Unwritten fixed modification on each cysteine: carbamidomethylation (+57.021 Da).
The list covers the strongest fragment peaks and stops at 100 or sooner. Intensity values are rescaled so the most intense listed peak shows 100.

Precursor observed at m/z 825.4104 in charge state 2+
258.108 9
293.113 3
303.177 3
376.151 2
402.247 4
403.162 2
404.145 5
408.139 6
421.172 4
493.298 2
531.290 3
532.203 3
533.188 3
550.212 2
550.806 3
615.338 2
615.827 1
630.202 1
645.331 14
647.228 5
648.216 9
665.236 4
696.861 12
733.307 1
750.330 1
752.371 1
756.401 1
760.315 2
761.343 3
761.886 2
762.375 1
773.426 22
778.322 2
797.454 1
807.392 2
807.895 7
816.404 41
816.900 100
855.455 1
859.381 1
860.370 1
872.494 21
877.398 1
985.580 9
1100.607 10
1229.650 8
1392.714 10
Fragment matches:
- 303.177: y2 +QR
- 402.247: y3 +V
- 531.290: y4 +E
- 645.331: y5 +N
- 773.426: y6 +K
- 872.494: y7 +V
- 985.580: y8 +I
- 493.298: y8^2+
- 1100.607: y9 +D
- 550.806: y9^2+
- 1229.650: y10 +E
- 1392.714: y11 +Y
- 696.861: y11^2+
- 258.108: b2 +QE
- 421.172: b3 +Y
- 550.212: b4 +E
- 665.236: b5 +D
- 778.322: b6 +I
- 877.398: b7 +V
- 756.401: y6-NH3
- 752.371: y12-H2O^2+
- 403.162: b3-H2O
- 404.145: b3-NH3
- 532.203: b4-H2O
- 533.188: b4-NH3
- 647.228: b5-H2O
- 648.216: b5-NH3
- 760.315: b6-H2O
- 859.381: b7-H2O
- 860.370: b7-NH3
- 750.330: a6
- 816.404: p-H2O^2+
- 816.900: p-NH3^2+
- 293.113: int EY
- 408.139: int YED
Best candidate: QEYEDIVKNEVQR
Confidence: 99%
Modifications: none
Calculated monoisotopic mass: 1648.8057 Da
Matched intensity: 93%
Bond coverage: 10 of 12
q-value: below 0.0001
Species: Myxococcus xanthus
Neutral mass: 1648.806 Da

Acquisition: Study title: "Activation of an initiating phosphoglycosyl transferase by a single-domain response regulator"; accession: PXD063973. The sample was sourced from Myxococcus xanthus DK 1622. The sample: strain: DK1622 background; material: cells. Protease for the digest: trypsin. Recorded with HCD fragmentation (instrument: Orbitrap Exploris 480).